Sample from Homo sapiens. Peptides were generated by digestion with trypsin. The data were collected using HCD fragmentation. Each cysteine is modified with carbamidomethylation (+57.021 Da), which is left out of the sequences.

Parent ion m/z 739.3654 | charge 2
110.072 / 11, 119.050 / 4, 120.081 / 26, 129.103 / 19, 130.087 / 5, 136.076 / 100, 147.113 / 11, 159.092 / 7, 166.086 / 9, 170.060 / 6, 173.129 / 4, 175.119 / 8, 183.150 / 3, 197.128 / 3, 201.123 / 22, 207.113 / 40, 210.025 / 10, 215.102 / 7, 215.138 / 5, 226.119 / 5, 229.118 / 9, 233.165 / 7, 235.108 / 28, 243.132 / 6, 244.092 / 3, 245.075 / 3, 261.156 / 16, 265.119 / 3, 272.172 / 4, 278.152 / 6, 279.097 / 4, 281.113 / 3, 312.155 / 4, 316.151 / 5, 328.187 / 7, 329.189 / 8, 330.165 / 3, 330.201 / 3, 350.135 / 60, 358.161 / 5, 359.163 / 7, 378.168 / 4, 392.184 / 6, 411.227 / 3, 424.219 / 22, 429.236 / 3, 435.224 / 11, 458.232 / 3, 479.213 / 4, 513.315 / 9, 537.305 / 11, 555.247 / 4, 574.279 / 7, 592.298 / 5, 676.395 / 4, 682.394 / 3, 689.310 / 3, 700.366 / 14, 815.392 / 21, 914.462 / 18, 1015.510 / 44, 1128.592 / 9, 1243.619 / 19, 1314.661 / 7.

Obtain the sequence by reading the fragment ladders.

Precursor at m/z 739.3654 and 2+, hence neutral mass 1476.716 Da.

y series from the C-terminal end, starting value H2O + H+ (19.018):
y1 147.113: +128.095 = K
y2 261.156: +114.043 = N
y3 424.219: +163.063 = Y
y4 537.305: +113.086 = L/I
y5 700.366: +163.061 = Y
y6 815.392: +115.026 = D
y7 914.462: +99.070 = V
y8 1015.510: +101.048 = T
y9 1128.592: +113.082 = L/I
y10 1243.619: +115.027 = maybe D
y11 1314.661: +71.042 = A
Beyond the last y ion, up to the whole peptide (MH+): 163.06 = Y

b series, reading in from the N-terminus, initial value a proton (1.007):
b2 235.108: +234.101 = a mass that would fit A + Y, or F + S, or H + P
b3 350.135: +115.027 = maybe D

Together the steps give YA{115.027}LTVDYLYNK, with each open stretch written as its mass. Mass does not tell L from I, so L stands for either.

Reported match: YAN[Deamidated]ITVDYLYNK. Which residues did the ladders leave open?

Gap 115.027 -> N[Deamidated] (115.027)
Whole peptide: calculated 1476.714 Da, measured 1476.716.

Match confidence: 0.99
Interpreted peaks: 147.113 = y(1), 261.156 = y(2), 424.219 = y(3), 537.305 = y(4), 700.366 = y(5), 815.392 = y(6), 914.462 = y(7), 1015.510 = y(8), 1128.592 = y(9), 1243.619 = y(10), 1314.661 = y(11), 235.108 = b(2), 350.135 = b(3), 129.103 = y(1)-H2O, 130.087 = y(1)-NH3, 207.113 = a(2), 173.129 = int(TV-CO), 197.128 = int(IT-H2O), 201.123 = int(TV), 215.102 = int(VD), 215.138 = int(IT), 229.118 = int(N[Deamidated]I), 279.097 = int(DY), 312.155 = int(N[Deamidated]IT-H2O), 316.151 = int(TVD), 330.165 = int(N[Deamidated]IT), 378.168 = int(VDY), 392.184 = int(DYL), 429.236 = int(N[Deamidated]ITV), 479.213 = int(TVDY), 555.247 = int(DYLY), 136.076 = immonium Y